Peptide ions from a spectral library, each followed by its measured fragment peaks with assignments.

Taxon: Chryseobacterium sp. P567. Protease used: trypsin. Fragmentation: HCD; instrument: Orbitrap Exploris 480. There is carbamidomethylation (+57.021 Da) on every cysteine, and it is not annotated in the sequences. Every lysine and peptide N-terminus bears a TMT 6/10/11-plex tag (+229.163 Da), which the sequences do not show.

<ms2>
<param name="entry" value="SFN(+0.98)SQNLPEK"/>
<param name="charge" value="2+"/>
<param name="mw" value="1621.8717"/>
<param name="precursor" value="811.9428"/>
<peak_list>
<Peak mz="110.07" intensity="89"/>
<Peak mz="113.50" intensity="22"/>
<Peak mz="120.08" intensity="29" label="imm. F"/>
<Peak mz="136.08" intensity="23"/>
<Peak mz="159.13" intensity="21"/>
<Peak mz="173.15" intensity="37"/>
<Peak mz="175.16" intensity="29"/>
<Peak mz="188.16" intensity="37"/>
<Peak mz="202.08" intensity="321"/>
<Peak mz="230.17" intensity="543" label="tag ion"/>
<Peak mz="248.18" intensity="26"/>
<Peak mz="289.21" intensity="56" label="a1"/>
<Peak mz="317.20" intensity="143" label="b1"/>
<Peak mz="376.28" intensity="368" label="y1"/>
<Peak mz="436.28" intensity="43" label="a2"/>
<Peak mz="447.26" intensity="30"/>
<Peak mz="458.21" intensity="25"/>
<Peak mz="464.27" intensity="61" label="b2"/>
<Peak mz="467.22" intensity="56"/>
<Peak mz="481.30" intensity="24"/>
<Peak mz="505.32" intensity="40" label="y2"/>
<Peak mz="507.32" intensity="24"/>
<Peak mz="572.33" intensity="48"/>
<Peak mz="579.30" intensity="542" label="b3"/>
<Peak mz="594.38" intensity="32"/>
<Peak mz="601.37" intensity="24"/>
<Peak mz="602.37" intensity="999" label="y3"/>
<Peak mz="658.47" intensity="27"/>
<Peak mz="666.33" intensity="98" label="b4"/>
<Peak mz="683.36" intensity="26"/>
<Peak mz="715.45" intensity="161" label="y4"/>
<Peak mz="732.95" intensity="23"/>
<Peak mz="766.39" intensity="43" label="a5"/>
<Peak mz="776.38" intensity="21" label="b5-H2O"/>
<Peak mz="789.43" intensity="22"/>
<Peak mz="794.38" intensity="150" label="b5"/>
<Peak mz="796.37" intensity="42"/>
<Peak mz="802.94" intensity="124" label="precursor-H2O(2+)"/>
<Peak mz="803.43" intensity="246" label="precursor-NH3(2+)"/>
<Peak mz="829.50" intensity="107" label="y5"/>
<Peak mz="880.43" intensity="98" label="a6"/>
<Peak mz="890.42" intensity="22" label="b6-H2O"/>
<Peak mz="908.43" intensity="523" label="b6"/>
<Peak mz="957.56" intensity="35" label="y6"/>
<Peak mz="976.50" intensity="21"/>
<Peak mz="993.52" intensity="151" label="a7"/>
<Peak mz="1021.51" intensity="410" label="b7"/>
<Peak mz="1027.56" intensity="21" label="y7-NH3"/>
<Peak mz="1044.59" intensity="194" label="y7"/>
<Peak mz="1159.61" intensity="56" label="y8"/>
<Peak mz="1247.61" intensity="72" label="b9"/>
<Peak mz="1265.62" intensity="29"/>
<Peak mz="1306.67" intensity="49" label="y9"/>
<Peak mz="1393.69" intensity="65"/>
<Peak mz="1393.88" intensity="28"/>
<Peak mz="1448.73" intensity="30"/>
<Peak mz="1449.73" intensity="40"/>
<Peak mz="1450.74" intensity="52"/>
<Peak mz="1463.89" intensity="45"/>
<Peak mz="1464.92" intensity="153"/>
<Peak mz="1465.72" intensity="112"/>
<Peak mz="1466.75" intensity="194"/>
<Peak mz="1467.76" intensity="212"/>
<Peak mz="1468.76" intensity="234"/>
</peak_list>
</ms2>
Reliability: almost certain, 99%